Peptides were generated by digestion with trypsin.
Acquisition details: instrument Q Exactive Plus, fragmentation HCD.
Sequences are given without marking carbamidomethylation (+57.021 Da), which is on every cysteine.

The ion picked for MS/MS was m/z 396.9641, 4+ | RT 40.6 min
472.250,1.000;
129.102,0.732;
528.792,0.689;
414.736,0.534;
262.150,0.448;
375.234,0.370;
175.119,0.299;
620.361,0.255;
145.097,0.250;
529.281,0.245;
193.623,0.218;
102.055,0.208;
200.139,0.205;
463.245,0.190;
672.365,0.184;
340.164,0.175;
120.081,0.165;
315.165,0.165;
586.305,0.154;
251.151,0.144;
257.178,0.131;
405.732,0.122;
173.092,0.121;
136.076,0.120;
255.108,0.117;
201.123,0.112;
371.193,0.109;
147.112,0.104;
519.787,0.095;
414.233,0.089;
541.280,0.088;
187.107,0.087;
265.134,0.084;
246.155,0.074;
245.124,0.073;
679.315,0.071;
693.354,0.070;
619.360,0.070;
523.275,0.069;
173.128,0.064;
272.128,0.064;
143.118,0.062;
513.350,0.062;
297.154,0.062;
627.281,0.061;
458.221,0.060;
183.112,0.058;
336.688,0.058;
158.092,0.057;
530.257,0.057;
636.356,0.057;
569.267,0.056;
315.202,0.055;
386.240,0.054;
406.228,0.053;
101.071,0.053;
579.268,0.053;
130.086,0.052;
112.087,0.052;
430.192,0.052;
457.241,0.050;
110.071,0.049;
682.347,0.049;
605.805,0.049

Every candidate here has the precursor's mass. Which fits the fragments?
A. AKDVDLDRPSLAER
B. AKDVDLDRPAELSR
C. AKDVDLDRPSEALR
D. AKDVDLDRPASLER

B
The matched b and y ions number 13 for A, 17 for B, 13 for C and 14 for D.

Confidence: almost certain, 99%
Fragment assignments:
  102.055 imm E
  112.087 imm R-NH3
  158.092 y1-NH3
  173.128 LS-CO internal
  175.119 y1
  183.112 b2-NH3
  200.139 b2
  201.123 LS internal
  245.124 y2-NH3
  262.150 y2
  265.134 b5 2+
  297.154 b3-H2O
  315.165 b3
  336.688 y6 2+
  375.234 y3
  386.240 a4
  405.732 y7-H2O 2+
  406.228 y7-NH3 2+
  414.233 b4
  414.736 y7 2+
  457.241 b8 2+
  458.221 KDVD internal
  463.245 y8-H2O 2+
  472.250 y8 2+
  519.787 y9-H2O 2+
  528.792 y9 2+
  541.280 b10 2+
  586.305 y10 2+
  605.805 b11 2+
  672.365 y6
  693.354 y12 2+